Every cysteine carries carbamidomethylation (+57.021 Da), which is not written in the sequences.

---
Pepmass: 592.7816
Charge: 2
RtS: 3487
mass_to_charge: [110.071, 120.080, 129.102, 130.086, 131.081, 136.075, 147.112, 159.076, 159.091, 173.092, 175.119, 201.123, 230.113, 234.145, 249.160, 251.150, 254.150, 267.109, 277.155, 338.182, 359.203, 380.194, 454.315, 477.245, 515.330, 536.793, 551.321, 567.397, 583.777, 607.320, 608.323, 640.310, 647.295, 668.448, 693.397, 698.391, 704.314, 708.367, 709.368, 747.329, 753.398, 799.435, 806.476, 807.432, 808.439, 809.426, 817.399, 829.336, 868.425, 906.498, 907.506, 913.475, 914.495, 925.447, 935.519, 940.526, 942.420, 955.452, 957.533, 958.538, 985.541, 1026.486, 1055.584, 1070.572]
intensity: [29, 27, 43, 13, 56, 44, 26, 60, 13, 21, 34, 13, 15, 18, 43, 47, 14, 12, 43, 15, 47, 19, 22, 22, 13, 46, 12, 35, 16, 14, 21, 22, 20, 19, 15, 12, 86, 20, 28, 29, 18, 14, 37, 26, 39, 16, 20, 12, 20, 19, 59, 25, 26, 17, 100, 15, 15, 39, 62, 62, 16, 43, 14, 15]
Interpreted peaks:
y1 147.11
y4 477.25
y5 640.31
y6 753.40
y7 868.43
y8 955.45
y9 1026.49
b2 159.08
b3 230.11
y1-H2O 129.10
y1-NH3 130.09
b8-H2O 747.33
a2 131.08
parent-H2O^2+ 583.78
imm Y 136.08
imm W 159.09
Likeliest peptide: SAASDLYGSWK
ID confidence: near certain
Modified residues: none; Chemical formula: C53H77N13O18; Calculated mass: 1183.5510 Da; Precursor error: -1.9 ppm; Explained intensity: 26%; Bond coverage: 7 of 10; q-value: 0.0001; Protein: Visual pigment-like receptor peropsin (RRH, O14718); Residues: 82-92; Precursor neutral mass: 1183.549 Da; Peptide ends: one end was not made by the enzyme; Residues the ladder does not order: S1-A2, G8-W10

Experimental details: The material is from Homo sapiens. Recorded for this sample: material: retinal pigment epithelium, organelle-enriched fraction; clinical group: early AMD (Minnesota Grading System stage 2). Enzyme: trypsin. Measured on Orbitrap Fusion Lumos.